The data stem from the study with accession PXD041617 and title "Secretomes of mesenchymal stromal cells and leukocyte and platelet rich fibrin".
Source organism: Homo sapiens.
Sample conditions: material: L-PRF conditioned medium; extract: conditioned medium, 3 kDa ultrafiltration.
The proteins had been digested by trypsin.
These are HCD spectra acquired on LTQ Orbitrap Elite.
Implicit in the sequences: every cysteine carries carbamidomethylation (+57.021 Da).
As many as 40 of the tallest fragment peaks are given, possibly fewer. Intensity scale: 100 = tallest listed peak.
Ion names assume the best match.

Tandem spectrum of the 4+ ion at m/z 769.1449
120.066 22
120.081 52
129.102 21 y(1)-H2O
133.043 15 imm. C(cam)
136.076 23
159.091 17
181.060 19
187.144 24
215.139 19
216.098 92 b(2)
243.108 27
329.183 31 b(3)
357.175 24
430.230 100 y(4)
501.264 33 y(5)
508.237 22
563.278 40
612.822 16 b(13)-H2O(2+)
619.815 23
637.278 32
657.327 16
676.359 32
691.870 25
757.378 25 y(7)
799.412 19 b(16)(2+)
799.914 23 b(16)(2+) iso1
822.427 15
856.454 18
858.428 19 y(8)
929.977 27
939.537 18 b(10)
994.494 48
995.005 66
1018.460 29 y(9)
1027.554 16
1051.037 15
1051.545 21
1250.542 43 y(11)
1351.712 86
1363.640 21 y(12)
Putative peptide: SQLAAAARAVTDSINQLITMCTQQAPGQ[Deamidated]K
Probability correct: 0.85
Modifications: deamidation on Q28 | Formula: C127H217N39O45S2 | Calculated mass: 3072.5332 Da | Matched intensity: 41% | Protein's organism: Homo sapiens | Neutral mass: 3072.550 Da